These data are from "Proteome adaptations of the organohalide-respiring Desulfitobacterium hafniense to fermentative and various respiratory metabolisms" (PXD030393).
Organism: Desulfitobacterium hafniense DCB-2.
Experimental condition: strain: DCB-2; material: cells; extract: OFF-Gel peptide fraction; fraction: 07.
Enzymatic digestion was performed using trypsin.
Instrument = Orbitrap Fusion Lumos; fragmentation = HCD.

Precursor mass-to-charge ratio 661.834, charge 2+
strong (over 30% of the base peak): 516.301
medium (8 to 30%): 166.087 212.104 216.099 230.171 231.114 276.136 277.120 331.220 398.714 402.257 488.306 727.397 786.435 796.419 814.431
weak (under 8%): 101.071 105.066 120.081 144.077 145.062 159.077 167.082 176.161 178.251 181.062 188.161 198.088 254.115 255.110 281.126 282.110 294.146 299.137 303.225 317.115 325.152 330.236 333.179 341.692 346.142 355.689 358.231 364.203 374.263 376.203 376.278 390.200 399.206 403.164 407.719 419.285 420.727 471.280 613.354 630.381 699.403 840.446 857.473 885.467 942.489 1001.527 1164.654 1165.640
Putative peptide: [TMT6plex]-TANPNSAGSQF, probability 0.99
Modifications: a TMT 6/10/11-plex tag on the N-terminus; Formula: C53[13C]4H88N15[15N]O20; Monoisotopic mass: 1321.6465 Da; Cleavages seen: 10 of 10; Source protein: Peptidyl-prolyl cis-trans isomerase (Dhaf_2997, B8FYU7); Position in protein: 104-114; Taxon: Desulfitobacterium hafniense; Cleavage: one end was not made by the enzyme; Order not fixed by the main ion series: none
Ions assigned: 101.071 = Imm-Q; 120.081 = Imm-F; 145.062 = int GS; 159.077 = int SA; 166.087 = y1; 198.088 = int SQ-H2O; 212.104 = int NP; 216.099 = int SQ; 230.171 = tag ion; 276.136 = y2-H2O; 277.120 = y2-NH3; 281.126 = int PNS-H2O; 294.146 = y2; 299.137 = int PNS; 303.225 = a1; 331.220 = b1; 374.263 = a2; 402.257 = b2; 488.306 = a3; 516.301 = b3; 613.354 = b4; 699.403 = a5; 727.397 = b5; 786.435 = a6; 796.419 = b6-H2O; 814.431 = b6; 857.473 = a7; 885.467 = b7; 942.489 = b8